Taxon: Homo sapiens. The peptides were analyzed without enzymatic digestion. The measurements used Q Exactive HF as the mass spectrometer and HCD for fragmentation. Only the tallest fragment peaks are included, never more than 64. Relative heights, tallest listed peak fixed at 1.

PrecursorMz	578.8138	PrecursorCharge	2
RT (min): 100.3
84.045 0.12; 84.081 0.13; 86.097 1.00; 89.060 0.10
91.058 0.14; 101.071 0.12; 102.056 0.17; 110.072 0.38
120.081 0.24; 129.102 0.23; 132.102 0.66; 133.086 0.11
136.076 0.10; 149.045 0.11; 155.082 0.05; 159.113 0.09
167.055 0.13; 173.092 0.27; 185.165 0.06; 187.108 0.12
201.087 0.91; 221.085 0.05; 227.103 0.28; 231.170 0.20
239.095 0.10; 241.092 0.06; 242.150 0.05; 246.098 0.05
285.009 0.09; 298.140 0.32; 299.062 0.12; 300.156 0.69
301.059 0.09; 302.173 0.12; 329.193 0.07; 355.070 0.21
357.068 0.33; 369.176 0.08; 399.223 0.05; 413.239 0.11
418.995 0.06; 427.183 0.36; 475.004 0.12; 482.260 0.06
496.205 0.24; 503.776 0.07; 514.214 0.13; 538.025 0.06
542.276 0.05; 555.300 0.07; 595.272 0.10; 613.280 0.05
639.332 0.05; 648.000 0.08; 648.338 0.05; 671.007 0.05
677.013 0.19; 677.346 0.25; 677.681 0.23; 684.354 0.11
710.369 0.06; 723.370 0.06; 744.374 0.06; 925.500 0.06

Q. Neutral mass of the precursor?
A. In daltons, 1155.613, from (m/z − 1.00728) × 2.

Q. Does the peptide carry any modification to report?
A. No, none to report.

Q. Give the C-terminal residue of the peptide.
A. L/I, that is, leucine or isoleucine.

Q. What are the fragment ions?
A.
imm. L/I: 86.10
b2: 201.09
b3: 300.16
y1: 132.10
internal PEAE: 427.18
internal PEA: 298.14
a2: 173.09
y2: 231.17
imm. E: 102.06
internal PEAES: 514.21
imm. E-18: 84.05
b4: 413.24
y7: 744.37
b7: 710.37
internal PEAESV: 613.28
b6: 639.33

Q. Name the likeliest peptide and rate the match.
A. {"AEVLPEAESVL": 0.99}

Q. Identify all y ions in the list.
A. y1, y2 and y7.